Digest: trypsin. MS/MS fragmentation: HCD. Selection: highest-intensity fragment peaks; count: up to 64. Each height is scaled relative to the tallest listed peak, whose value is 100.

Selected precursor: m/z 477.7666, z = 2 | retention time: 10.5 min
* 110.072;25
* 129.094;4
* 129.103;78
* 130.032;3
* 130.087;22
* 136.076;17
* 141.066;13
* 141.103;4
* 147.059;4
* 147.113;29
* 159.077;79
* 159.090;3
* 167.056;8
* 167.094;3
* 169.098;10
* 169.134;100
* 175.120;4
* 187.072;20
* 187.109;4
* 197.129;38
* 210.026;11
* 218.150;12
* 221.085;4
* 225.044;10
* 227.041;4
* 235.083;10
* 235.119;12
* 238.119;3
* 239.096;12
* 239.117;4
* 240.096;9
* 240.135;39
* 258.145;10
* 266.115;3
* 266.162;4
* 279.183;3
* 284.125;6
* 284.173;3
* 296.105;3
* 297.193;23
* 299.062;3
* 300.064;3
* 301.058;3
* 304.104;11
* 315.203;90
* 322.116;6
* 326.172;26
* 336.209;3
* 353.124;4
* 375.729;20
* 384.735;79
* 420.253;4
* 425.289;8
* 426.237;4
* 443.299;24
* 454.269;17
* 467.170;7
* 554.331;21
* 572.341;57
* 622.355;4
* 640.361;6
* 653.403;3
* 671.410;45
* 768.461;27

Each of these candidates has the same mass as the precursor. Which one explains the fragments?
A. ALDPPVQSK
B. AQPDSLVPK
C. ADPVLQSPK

Best fit: C
How many b and y ions match? 1 for A, 1 for B and 8 for C.

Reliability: strong, 90%
What each peak is: 129.103 = y1-H2O; 130.087 = y1-NH3; 147.113 = y1; 159.077 = a2; 187.072 = b2; 266.115 = b3-H2O; 284.125 = b3; 336.209 = y6++; 375.729 = y7-H2O++; 384.735 = y7++; 426.237 = internal LQSP; 554.331 = y5-H2O; 572.341 = y5; 622.355 = internal PVLQSP; 653.403 = y6-H2O; 671.410 = y6; 768.461 = y7